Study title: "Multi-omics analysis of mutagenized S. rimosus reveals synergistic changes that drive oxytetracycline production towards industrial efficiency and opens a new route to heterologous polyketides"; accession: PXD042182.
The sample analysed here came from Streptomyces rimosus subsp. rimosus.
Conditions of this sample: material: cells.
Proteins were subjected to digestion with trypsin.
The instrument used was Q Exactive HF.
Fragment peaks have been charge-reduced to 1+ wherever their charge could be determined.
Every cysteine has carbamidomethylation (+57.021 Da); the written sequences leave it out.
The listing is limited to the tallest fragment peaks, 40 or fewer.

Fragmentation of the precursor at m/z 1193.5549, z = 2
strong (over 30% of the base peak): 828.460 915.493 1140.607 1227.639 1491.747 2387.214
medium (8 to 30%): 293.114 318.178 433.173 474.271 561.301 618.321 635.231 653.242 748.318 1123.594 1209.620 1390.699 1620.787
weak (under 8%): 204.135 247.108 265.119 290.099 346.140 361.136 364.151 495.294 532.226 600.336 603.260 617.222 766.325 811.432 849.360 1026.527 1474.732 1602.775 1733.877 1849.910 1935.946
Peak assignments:
* 204.135 = y2
* 318.178 = y3
* 474.271 = y5
* 561.301 = y6
* 618.321 = y7
* 828.460 = y9
* 915.493 = y10
* 1140.607 = y12
* 1227.639 = y13
* 1390.699 = y14
* 1491.747 = y15
* 1620.787 = y16
* 1733.877 = y17
* 1935.946 = y19
* 293.114 = b2
* 364.151 = b3
* 653.242 = b6
* 766.325 = b7
* 811.432 = y9-NH3
* 1026.527 = y11-NH3
* 1209.620 = y13-H2O
* 1474.732 = y15-NH3
* 1602.775 = y16-H2O
* 346.140 = b3-H2O
* 433.173 = b4-H2O
* 635.231 = b6-H2O
* 748.318 = b7-H2O
* 265.119 = a2
* 290.099 = SSD internal
* 361.136 = ASSD internal
Proposed sequence: EYASSDIETYSPQSPLGSGVNGK
Assignment confidence: 99%
Calculated mass: 2385.0972 Da; Mass error: -0.8 ppm; Matched intensity: 86%; Bonds covered: 16 of 22; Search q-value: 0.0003; Protein match: Transcription elongation factor GreA (greA, A0ABY3Z1D4); Position in protein: 115-137; Neutral mass: 2385.095 Da; Order not shown by the fragments: E1-Y2, S5-D6, P12-Q13, P15-L16, G19-V20, G22-K23